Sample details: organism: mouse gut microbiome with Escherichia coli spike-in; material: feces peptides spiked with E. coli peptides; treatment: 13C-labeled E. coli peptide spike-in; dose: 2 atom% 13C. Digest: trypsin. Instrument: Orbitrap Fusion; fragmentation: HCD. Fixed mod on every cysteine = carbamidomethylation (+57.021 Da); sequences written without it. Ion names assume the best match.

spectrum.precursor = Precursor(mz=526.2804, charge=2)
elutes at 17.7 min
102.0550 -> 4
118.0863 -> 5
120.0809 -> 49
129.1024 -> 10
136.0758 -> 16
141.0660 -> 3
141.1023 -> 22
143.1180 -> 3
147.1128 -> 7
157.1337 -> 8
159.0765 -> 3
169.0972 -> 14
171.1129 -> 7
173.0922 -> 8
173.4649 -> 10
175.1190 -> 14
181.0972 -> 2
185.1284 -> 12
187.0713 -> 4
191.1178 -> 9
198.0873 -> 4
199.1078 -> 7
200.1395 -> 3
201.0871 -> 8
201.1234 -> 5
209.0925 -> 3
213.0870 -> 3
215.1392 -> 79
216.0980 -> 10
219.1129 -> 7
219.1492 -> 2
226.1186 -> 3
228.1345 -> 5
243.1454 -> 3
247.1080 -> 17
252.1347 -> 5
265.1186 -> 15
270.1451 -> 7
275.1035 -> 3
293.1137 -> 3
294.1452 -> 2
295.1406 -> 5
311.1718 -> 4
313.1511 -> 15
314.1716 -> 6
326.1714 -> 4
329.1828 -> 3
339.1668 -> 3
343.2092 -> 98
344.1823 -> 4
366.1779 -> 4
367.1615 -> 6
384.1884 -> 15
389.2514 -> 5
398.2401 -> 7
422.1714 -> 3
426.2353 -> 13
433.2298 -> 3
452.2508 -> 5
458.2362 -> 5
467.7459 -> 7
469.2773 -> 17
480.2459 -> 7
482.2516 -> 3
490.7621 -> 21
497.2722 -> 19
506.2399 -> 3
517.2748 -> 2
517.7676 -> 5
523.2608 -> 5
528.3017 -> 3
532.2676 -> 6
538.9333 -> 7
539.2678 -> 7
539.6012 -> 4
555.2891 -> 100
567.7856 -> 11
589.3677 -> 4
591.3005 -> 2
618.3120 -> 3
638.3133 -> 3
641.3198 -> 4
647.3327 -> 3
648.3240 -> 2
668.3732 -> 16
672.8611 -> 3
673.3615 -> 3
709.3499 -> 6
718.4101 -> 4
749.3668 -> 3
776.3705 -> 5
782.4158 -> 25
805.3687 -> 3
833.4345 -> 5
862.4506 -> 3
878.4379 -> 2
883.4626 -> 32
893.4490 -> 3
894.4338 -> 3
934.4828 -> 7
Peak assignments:
- y1 +R, 175.1190
- y3 +PA, 343.2092
- y4 +D, 458.2362
- y5 +P, 555.2891
- y6 +L, 668.3732
- y7 +N, 782.4158
- y8 +T, 883.4626
- y9²⁺ +P, 490.7621
- b2 +AP, 169.0972
- b3 +T, 270.1451
- b4 +N, 384.1884
- b5 +L, 497.2722
- b7 +PD, 709.3499
- y8-H2O²⁺, 433.2298
- y9-NH3²⁺, 482.2516
- b3-H2O, 252.1347
- b4-H2O, 366.1779
- b4-NH3, 367.1615
- b5-NH3, 480.2459
- a2, 141.1023
- a5, 469.2773
- p-H2O²⁺, 517.2748
- p-NH3²⁺, 517.7676
- int. PT-CO, 171.1129
- int. PT-H2O, 181.0972
- int. TN-H2O, 198.0873
- int. PT, 199.1078
- int. NL-CO, 200.1395
- int. PD, 213.0870
- int. TN, 216.0980
- int. NL, 228.1345
- int. PTN-H2O, 295.1406
- int. TNL-H2O, 311.1718
- int. PTN, 313.1511
- int. LPD, 326.1714
- int. TNL, 329.1828
- int. PTNL, 426.2353
- int. PTNLPD, 638.3133
First choice: APTNLPDPAR
Confidence: 99%
Formula: C45H74N14O15
Calculated monoisotopic mass: 1050.5458 Da
Precursor mass error: +0.4 ppm
Backbone bonds with an ion: 8 of 9
Neutral mass: 1050.546 Da